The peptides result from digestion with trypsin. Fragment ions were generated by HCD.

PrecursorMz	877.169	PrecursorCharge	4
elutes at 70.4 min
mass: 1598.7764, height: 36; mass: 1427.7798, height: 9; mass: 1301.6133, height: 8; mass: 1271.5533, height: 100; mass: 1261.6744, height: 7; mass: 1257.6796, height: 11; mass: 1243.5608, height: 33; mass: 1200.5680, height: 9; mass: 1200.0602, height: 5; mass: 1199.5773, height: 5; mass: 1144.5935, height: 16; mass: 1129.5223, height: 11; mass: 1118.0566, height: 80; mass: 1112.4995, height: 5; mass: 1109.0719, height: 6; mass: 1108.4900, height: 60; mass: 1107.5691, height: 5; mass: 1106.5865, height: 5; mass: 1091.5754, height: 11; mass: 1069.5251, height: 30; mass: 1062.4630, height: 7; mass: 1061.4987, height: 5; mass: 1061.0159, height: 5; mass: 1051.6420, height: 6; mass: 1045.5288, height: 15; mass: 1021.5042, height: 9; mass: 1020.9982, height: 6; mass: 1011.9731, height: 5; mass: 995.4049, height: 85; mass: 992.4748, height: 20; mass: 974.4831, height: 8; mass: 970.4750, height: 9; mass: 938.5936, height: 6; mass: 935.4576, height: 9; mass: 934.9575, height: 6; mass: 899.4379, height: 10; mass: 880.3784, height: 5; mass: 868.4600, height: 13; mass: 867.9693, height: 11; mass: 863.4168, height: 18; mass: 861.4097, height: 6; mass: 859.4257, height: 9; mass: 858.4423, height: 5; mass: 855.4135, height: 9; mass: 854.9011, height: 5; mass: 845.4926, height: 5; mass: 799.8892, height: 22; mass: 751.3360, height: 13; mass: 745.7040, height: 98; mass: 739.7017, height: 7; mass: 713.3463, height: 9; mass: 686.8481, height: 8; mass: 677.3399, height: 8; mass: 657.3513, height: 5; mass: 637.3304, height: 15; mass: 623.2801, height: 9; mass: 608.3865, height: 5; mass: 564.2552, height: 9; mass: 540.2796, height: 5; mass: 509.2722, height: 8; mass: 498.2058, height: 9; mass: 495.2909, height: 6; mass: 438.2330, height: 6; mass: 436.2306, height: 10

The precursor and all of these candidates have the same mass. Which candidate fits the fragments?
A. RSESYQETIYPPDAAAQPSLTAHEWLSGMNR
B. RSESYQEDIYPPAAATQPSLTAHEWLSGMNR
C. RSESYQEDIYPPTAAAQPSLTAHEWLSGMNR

C, peptide RSESYQEDIYPPTAAAQPSLTAHEWLSGMNR. Number of matched b and y ions: 16 for A, 22 for B and 25 for C.

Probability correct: 99%
Peak labels:
b(10)	1271.55
y(21)^3	745.70
b(8)	995.40
y(21)^2	1118.06
b(9)	1108.49
y(14)	1598.78
a(10)	1243.56
y(20)^2	1069.53
y(14)^2	799.89
y(7)	863.42
b(6)	751.34
y(9)	1129.52
y(16)^2	899.44
y(15)-17^2	855.41
y(19)^2+i	1021.50
b(8)^2	498.21
y(10)	1200.57
y(20)^3	713.35
y(18)^2	970.48
b(5)	623.28
y(17)^2+i	935.46
y(5)	564.26
y(6)	677.34
internal PPTAAA	509.27
y(11)	1301.61
internal PPTAA	438.23
y(17)^2	934.96
y(19)^2	1021.00
b(7)	880.38
internal PTAAAQ	540.28
b(15)^2	854.90
y(22)^2	1199.58
y(9)-17	1112.50
y(20)-17^2	1061.02
Probable second peptide in the scan: NPLGLIVALDENKEAR, charge 2, m/z 876.49; its peaks: b(5) 495.29, y(7) 861.41, y(8) 974.48, y(9) 1045.53, y(10) 1144.59, y(11) 1257.68, y(13) 1427.78